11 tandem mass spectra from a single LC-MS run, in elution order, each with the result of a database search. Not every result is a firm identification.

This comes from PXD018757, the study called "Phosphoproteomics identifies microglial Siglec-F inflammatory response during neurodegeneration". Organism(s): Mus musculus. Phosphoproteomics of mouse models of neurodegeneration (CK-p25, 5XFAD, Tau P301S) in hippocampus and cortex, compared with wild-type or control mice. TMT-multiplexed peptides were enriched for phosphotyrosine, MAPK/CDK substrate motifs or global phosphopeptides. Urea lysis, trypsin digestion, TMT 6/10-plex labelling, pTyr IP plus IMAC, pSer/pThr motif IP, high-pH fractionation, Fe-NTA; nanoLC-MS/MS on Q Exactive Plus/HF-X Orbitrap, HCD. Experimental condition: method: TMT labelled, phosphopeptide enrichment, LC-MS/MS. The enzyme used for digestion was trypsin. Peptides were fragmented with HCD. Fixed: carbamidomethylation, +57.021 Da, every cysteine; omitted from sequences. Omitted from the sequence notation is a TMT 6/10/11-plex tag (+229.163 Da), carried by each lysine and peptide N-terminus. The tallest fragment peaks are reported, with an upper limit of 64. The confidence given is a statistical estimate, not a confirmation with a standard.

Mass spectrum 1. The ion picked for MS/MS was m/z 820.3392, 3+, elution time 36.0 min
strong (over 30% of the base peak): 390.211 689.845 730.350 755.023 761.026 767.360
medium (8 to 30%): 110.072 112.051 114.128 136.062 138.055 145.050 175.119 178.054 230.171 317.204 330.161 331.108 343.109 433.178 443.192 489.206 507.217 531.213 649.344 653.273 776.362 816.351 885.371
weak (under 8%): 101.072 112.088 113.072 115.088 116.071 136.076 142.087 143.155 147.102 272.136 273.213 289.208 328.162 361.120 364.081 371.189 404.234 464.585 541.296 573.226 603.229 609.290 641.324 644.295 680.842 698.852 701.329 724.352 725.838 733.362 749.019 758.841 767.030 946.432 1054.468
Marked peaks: 730.350 (y6+), 689.845 (y12-H3PO4++), 390.211 (y3+), 175.119 (y1+), 885.371 (b6-H3PO4+), 816.351 (b5+), 110.072 (imm(H)), 230.171 (whole tag), 317.204 (b1+), 443.192 (b6-H3PO4++), 112.088 (imm(R-NH3)), 289.208 (a1+), 541.296 (b3+), 404.234 (b2+), 725.838 (b11-H3PO4++), 641.324 (y11-H3PO4++), 272.136 (y2-NH3+), 701.329 (b4+), 101.072 (imm(Q))
Rank 1: SSHCDS[Phospho]PPRSQT[Phospho]PQDTNR 90% / SSHCDS[Phospho]PPRS[Phospho]QTPQDTNR 5%
Positional isomers that this scan does not fully resolve.
PTMs: phosphorylation on S6 and phosphorylation on T12; Taxon: Mus musculus

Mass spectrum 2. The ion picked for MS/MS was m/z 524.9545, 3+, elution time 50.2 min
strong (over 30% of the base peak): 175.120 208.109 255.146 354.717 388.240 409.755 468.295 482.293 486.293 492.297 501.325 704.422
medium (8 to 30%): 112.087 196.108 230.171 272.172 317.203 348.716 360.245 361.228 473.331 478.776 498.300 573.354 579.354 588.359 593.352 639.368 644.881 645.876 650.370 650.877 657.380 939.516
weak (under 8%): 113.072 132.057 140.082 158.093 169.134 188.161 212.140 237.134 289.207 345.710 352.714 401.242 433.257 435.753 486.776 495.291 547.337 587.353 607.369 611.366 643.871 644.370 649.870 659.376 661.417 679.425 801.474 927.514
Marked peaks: 492.297 (prec-H3PO4+++), 409.755 (y7++), 388.240 (b2+), 468.295 (y4+), 501.325 (b3+), 704.422 (y6-NH3+), 255.146 (y2-NH3+), 175.120 (y1+), 230.171 (whole tag), 272.172 (y2+), 112.087 (imm(R-NH3)), 657.380 (b5-H3PO4+), 317.203 (b1+), 588.359 (b4+), 361.228 (y6++), 473.331 (a3+), 360.245 (a2+), 607.369 (y5-NH3+), 801.474 (y7-NH3+), 401.242 (y7-NH3++), 352.714 (y6-NH3++), 158.093 (y1-NH3+), 547.337 (int. PPRPV), 289.207 (a1+)
Rank 1: SAISS[Phospho]PPRPVPR 98%
PTMs: phosphorylation on S5; Taxon: Mus musculus

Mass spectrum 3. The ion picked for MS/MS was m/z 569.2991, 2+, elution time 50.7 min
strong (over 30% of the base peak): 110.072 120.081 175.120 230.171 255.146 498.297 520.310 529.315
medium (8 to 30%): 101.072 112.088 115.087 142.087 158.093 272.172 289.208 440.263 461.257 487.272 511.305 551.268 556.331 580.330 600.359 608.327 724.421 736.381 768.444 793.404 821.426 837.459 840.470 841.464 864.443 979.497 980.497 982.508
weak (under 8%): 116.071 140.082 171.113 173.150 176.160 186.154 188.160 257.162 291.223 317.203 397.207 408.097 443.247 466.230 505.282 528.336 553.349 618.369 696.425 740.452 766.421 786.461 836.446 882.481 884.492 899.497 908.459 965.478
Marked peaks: 175.120 (y1+), 230.171 (whole tag), 520.310 (prec-H3PO4++), 255.146 (y2-NH3+), 600.359 (b4-H3PO4+), 158.093 (y1-NH3+), 112.088 (imm(R-NH3)), 487.272 (b3-H3PO4+), 440.263 (y4+), 272.172 (y2+), 289.208 (a1+), 768.444 (b6-H3PO4+), 317.203 (b1+), 553.349 (y5+)
Rank 1: STS[Phospho]LPAPR 60% / ST[Phospho]SLPAPR 35%
Positional isomers that this scan does not fully resolve.
Taxon: Mus musculus

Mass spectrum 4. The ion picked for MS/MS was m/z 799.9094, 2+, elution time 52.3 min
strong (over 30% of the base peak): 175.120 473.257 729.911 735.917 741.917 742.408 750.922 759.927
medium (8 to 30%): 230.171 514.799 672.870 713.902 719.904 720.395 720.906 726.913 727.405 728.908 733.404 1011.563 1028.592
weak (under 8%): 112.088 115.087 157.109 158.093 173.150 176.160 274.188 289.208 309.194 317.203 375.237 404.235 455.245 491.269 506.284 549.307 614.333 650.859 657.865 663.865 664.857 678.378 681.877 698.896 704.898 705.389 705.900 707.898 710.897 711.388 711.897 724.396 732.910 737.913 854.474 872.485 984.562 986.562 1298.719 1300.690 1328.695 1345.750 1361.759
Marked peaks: 750.922 (prec-H3PO4++), 473.257 (b3-H3PO4+), 175.120 (y1+), 514.799 (y9++), 230.171 (whole tag), 1028.592 (y9+), 1011.563 (y9-NH3+), 317.203 (b1+), 112.088 (imm(R-NH3)), 663.865 (b11-H3PO4++), 678.378 (y6+), 158.093 (y1-NH3+), 274.188 (y2+), 549.307 (y10-H3PO4++), 614.333 (b10-H3PO4++), 289.208 (a1+), 404.235 (b2+), 506.284 (y9-NH3++), 157.109 (y1-H2O+), 375.237 (y3+)
Rank 1: SSS[Phospho]PPRTTTTVR 99%
PTMs: phosphorylation on S3; Taxon: Mus musculus

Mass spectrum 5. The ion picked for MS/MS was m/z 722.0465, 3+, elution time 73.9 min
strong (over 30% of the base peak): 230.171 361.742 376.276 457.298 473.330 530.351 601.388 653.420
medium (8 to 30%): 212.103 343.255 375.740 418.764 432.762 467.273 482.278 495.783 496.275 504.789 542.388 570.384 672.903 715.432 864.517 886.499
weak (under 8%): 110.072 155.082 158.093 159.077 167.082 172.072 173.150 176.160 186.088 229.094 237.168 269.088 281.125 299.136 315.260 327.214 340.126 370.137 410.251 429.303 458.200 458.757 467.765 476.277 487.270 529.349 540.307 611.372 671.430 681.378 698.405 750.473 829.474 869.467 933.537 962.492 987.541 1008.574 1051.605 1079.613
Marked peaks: 653.420 (b4-H3PO4+), 530.351 (y3+), 473.330 (y2+), 230.171 (whole tag), 457.298 (b2+), 376.276 (y1+), 601.388 (y4+), 570.384 (b3+), 542.388 (a3+), 343.255 (b1+), 715.432 (y5+), 864.517 (b6-H3PO4+), 212.103 (int. PN), 886.499 (y7+), 237.168 (y2++), 1008.574 (b8-H3PO4+), 987.541 (y8+), 1079.613 (b9-H3PO4+), 698.405 (y5-NH3+), 299.136 (int. PNS), 281.125 (int. PNS-H2O), 962.492 (b6+), 229.094 (int. NN), 315.260 (a1+), 829.474 (y6+), 172.072 (int. GN), 869.467 (y7-NH3+), 159.077 (int. TG), 155.082 (int. GP), 158.093 (int. NA-CO), 429.303 (a2+), 186.088 (int. NA), 750.473 (b5-H3PO4+)
Rank 1: LNIT[Phospho]PNSGATGNNAGPK 99%
PTMs: phosphorylation on T4; Taxon: Mus musculus

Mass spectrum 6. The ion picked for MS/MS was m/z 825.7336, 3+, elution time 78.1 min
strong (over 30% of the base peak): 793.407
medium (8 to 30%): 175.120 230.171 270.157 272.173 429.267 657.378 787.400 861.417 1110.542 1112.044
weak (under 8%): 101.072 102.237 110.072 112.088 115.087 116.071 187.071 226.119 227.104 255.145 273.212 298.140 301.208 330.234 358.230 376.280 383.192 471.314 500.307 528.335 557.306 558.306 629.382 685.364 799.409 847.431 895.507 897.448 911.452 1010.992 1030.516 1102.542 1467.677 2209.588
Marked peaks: 175.120 (y1+), 230.171 (whole tag), 657.378 (b5+), 358.230 (b2+), 112.088 (imm(R-NH3)), 330.234 (a2+), 101.072 (imm(Q)), 685.364 (y6+), 629.382 (a5+), 528.335 (b4+), 471.314 (b3+), 557.306 (y5+)
Rank 1: GALGEPS[Phospho]APSAREEEQPVGER 55% / GALGEPSAPS[Phospho]AREEEQPVGER 35%
Positional isomers that this scan does not fully resolve.
Taxon: Mus musculus

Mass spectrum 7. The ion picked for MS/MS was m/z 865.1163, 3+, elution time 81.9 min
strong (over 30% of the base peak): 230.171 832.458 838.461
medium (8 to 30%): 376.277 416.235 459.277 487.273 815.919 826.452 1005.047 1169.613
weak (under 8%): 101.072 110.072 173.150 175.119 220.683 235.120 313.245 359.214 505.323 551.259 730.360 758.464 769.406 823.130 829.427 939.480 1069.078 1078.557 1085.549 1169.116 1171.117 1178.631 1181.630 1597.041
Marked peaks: 832.458 (prec-H3PO4+++), 230.171 (whole tag), 487.273 (b3+), 376.277 (y1+), 1005.047 (y16-H3PO4++), 459.277 (a3+), 416.235 (b2+), 359.214 (b1+), 1069.078 (y18-H3PO4++), 939.480 (b16-H3PO4++), 769.406 (b6+), 101.072 (imm(Q)), 1085.549 (b9+), 505.323 (y2+)
Rank 1: EGAPGQQSTVLPREES[Phospho]LEK 70% / EGAPGQQS[Phospho]TVLPREESLEK 10% / EGAPGQQST[Phospho]VLPREESLEK 5%
Positional isomers that this scan does not fully resolve.
Taxon: Mus musculus

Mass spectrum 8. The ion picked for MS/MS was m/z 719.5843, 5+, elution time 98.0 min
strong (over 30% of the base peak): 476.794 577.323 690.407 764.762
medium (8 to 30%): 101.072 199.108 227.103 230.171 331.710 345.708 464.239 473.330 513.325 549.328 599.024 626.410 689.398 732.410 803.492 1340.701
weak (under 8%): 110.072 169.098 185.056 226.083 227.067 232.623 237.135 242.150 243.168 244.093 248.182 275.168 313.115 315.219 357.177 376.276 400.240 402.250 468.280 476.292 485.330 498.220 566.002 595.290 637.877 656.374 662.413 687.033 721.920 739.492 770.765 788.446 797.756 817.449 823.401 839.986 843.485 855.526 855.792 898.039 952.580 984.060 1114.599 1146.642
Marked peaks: 476.794 (y6++), 577.323 (b3+), 690.407 (b4+), 464.239 (b2+), 227.103 (int. PE), 803.492 (b5+), 199.108 (int. PE-CO), 230.171 (whole tag), 473.330 (y2+), 549.328 (a3+), 626.410 (b4-CH4SO+), 513.325 (b3-CH4SO+), 101.072 (imm(Q)), 242.150 (int. LQ), 952.580 (y6+), 721.920 (y12-H3PO4++), 244.093 (int. QD), 357.177 (int. LQD), 468.280 (y6-NH3++), 984.060 (y17-H3PO4++), 898.039 (y15-H3PO4++), 1146.642 (y20-H3PO4++), 637.877 (y10-H3PO4++), 169.098 (int. AP), 315.219 (y3++), 739.492 (b5-CH4SO+), 400.240 (b2-CH4SO+), 498.220 (int. PEVGD), 376.276 (y1+), 662.413 (a4+), 855.526 (y5+)
Rank 1: SM[Oxidation]IILQDSAPEVGDVPRPAPAAT[Phospho]PPERPK 99%
PTMs: oxidation on M2 and phosphorylation on T23; Taxon: Mus musculus

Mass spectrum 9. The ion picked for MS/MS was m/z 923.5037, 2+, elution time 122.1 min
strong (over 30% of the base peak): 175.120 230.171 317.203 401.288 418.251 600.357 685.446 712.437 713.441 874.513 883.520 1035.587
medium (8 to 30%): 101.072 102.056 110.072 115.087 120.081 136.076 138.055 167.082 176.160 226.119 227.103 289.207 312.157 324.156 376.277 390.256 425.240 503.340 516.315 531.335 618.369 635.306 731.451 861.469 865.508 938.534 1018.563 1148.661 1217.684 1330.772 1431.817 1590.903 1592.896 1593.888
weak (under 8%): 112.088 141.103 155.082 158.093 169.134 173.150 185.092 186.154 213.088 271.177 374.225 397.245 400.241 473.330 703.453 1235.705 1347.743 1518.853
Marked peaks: 1035.587 (y9+), 230.171 (whole tag), 874.513 (prec-H3PO4++), 600.357 (b4-H3PO4+), 401.288 (y3+), 713.441 (b5-H3PO4+), 712.437 (y6+), 175.120 (y1+), 418.251 (b2+), 317.203 (b1+), 635.306 (int. PPEPVD), 312.157 (int. PVD), 324.156 (int. PPE), 531.335 (b3+), 289.207 (a1+), 1217.684 (y11-H3PO4+), 938.534 (y8+), 390.256 (a2+), 503.340 (a3+), 102.056 (imm(E)), 1018.563 (y9-NH3+), 1148.661 (y10+), 1431.817 (y13-H3PO4+), 1330.772 (y12-H3PO4+), 425.240 (int. PVDI), 516.315 (y4+), 227.103 (int. PE), 271.177 (y2-NH3+), 158.093 (y1-NH3+), 400.241 (b2-H2O+), 1347.743 (b11-H3PO4+), 112.088 (imm(R-NH3))
Rank 1: STLS[Phospho]LPPEPVDIIR 99%
PTMs: phosphorylation on S4; Taxon: Mus musculus

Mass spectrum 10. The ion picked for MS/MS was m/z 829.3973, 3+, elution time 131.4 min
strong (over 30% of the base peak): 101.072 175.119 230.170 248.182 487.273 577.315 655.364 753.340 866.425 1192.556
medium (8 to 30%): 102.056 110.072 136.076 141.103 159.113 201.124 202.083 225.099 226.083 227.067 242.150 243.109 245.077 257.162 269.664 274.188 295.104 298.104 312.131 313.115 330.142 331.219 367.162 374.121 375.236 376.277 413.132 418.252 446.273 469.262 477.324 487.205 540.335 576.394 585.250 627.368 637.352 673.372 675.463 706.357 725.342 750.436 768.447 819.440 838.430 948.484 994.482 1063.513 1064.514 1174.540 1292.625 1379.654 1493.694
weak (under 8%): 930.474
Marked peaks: 487.273 (b3-H3PO4+), 753.340 (b5+), 175.119 (y1+), 866.425 (b6+), 1192.556 (y10+), 101.072 (imm(Q)), 655.364 (b5-H3PO4+), 577.315 (y5+), 230.170 (whole tag), 706.357 (y6+), 948.484 (y8+), 819.440 (y7+), 245.077 (int. ED), 725.342 (a5+), 1064.514 (y9+ isotope), 838.430 (a6+), 768.447 (b6-H3PO4+), 375.236 (y3+), 1063.513 (y9+), 312.131 (int. QNS-H2O), 446.273 (y4+), 274.188 (y2+), 331.219 (b1+), 243.109 (int. QN), 585.250 (b3+), 102.056 (imm(E)), 1174.540 (y10-H2O+), 202.083 (int. NS), 242.150 (int. IQ), 257.162 (y2-NH3+), 330.142 (int. QNS), 418.252 (b2+), 994.482 (b7+), 227.067 (int. ED-H2O), 201.124 (int. TV), 374.121 (int. EDE), 487.205 (int. EDEL), 930.474 (y8-H2O+)
Rank 1: TSS[Phospho]PAIQNSVEDELEMATVR 98%
PTMs: phosphorylation on S3; Taxon: Mus musculus

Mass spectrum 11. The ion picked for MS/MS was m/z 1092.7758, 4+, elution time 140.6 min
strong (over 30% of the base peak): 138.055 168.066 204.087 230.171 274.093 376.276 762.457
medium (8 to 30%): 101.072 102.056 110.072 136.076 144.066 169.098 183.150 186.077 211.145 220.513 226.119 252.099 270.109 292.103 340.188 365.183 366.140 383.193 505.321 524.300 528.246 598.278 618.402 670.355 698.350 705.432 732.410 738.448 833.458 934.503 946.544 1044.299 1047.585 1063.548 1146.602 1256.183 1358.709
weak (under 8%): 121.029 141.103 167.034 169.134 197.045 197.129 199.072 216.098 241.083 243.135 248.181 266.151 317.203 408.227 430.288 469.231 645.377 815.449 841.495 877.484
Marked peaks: 230.171 (whole tag), 376.276 (y1+), 762.457 (y5+), 505.321 (y2+), 833.458 (b6+), 934.503 (y7+), 946.544 (b7+), 102.056 (imm(E)), 732.410 (b5+), 383.193 (int. DGLP), 1063.548 (y8+), 1047.585 (b8+), 618.402 (y3+), 340.188 (int. PLE), 705.432 (y4+), 317.203 (b1+), 645.377 (b4+), 877.484 (y6+), 815.449 (b6-H2O+), 469.231 (int. PLEE), 430.288 (b2+)
Rank 1: SITNSTLTS[Phospho]TGSSEAPVSFDGLPLEEEVM[Oxidation]EGDGSLEK 20% / SITNSTLTSTGSS[Phospho]EAPVSFDGLPLEEEVM[Oxidation]EGDGSLEK 20% / SITNSTLTSTGS[Phospho]SEAPVSFDGLPLEEEVM[Oxidation]EGDGSLEK 20% / SITNSTLTSTGSSEAPVS[Phospho]FDGLPLEEEVM[Oxidation]EGDGSLEK 15% / another sequence or form 25%
Positional isomers that this scan does not fully resolve.